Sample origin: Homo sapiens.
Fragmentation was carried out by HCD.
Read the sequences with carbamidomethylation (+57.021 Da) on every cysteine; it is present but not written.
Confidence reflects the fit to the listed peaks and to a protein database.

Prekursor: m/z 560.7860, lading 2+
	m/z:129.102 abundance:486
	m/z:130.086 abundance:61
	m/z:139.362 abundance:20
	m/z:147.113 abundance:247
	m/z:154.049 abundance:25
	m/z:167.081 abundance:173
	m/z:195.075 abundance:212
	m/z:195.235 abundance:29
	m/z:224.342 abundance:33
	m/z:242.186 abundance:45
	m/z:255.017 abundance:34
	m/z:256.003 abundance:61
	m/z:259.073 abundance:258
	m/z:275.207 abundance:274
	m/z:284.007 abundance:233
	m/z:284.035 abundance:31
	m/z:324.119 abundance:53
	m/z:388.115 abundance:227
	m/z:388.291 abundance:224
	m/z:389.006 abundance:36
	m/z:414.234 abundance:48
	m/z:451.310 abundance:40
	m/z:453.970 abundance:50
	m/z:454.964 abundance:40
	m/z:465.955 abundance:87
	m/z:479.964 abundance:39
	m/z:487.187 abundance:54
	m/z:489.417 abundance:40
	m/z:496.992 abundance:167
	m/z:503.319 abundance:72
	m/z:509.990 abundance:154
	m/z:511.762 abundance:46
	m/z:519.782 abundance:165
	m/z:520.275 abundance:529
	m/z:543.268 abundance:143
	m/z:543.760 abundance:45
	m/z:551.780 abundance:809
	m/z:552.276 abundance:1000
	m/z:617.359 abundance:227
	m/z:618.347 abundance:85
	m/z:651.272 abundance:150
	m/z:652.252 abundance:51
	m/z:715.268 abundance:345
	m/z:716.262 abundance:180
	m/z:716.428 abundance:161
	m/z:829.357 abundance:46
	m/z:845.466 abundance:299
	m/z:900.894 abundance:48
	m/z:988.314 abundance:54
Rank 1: QM(ox)EVNDIKK
Posterior probability: 0.99
Mods: oxidation on M2; Chemical formula: C46H81N13O17S; Precursor error: -1.7 ppm; Backbone bonds with an ion: 7 of 8; Protein match: SH3 domain-containing kinase-binding protein 1 (SH3KBP1, Q96B97); Organism: Homo sapiens; Measured neutral mass: 1119.557 Da
Ions assigned: p-NH3++ = 552.276, p-H2O++ = 551.780, y1-H2O = 129.102, b6-H2O = 715.268, y7 = 845.466, y2 = 275.207, b2-NH3 = 259.073, y1 = 147.113, y5 = 617.359, b3-NH3 = 388.115, y3 = 388.291, y6 = 716.428, y4 = 503.319, y1-NH3 = 130.086, b4-NH3 = 487.187, y7-H2O++ = 414.234, internal IK = 242.186